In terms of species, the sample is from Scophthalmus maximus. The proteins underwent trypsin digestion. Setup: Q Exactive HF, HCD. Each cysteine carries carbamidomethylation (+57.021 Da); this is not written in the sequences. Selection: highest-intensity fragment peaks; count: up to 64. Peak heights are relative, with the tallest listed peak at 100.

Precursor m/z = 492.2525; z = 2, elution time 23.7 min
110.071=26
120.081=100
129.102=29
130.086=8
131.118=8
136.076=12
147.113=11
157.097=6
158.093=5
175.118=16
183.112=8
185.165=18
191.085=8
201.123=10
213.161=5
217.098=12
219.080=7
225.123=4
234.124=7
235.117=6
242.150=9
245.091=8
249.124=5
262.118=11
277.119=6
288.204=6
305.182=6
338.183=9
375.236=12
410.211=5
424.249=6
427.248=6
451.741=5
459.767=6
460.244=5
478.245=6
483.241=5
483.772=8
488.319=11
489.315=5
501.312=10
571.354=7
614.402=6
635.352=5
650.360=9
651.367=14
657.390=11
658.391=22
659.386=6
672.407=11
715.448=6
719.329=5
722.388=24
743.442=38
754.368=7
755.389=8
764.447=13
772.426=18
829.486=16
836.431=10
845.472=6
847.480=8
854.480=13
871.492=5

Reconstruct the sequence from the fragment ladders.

The precursor ion (m/z 492.2525, charge 2+) has a neutral mass of 982.490 Da.

Stepping through the y ions from the C-terminus, beginning from water plus a proton (19.018):
y1 175.118: +156.100 = R
y2 288.204: +113.086 = L/I
y3 375.236: +87.032 = S
y4 488.319: +113.083 = L/I
y5 635.352: +147.033 = M(+15.99)
y6 722.388: +87.036 = S
y7 836.431: +114.043 = N
From the last y ion to the intact peptide (MH+): 147.07 = F

Peptide match FNSM[Oxidation]LSLR; calc. mass 982.491 Da. The masses do not tell L from I, so that choice is not read from the ladders.

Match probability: 0.99
Assigned peaks:
m/z 120.081: Imm-F
m/z 158.093: y1-NH3+
m/z 175.118: y1+
m/z 234.124: a2+
m/z 245.091: b2-NH3+
m/z 262.118: b2+
m/z 288.204: y2+
m/z 375.236: y3+
m/z 410.211: y7-NH3++
m/z 483.241: p-H2O++
m/z 488.319: y4+
m/z 571.354: y5-CH4SO+
m/z 635.352: y5+
m/z 658.391: y6-CH4SO+
m/z 722.388: y6+
m/z 772.426: y7-CH4SO+
m/z 836.431: y7+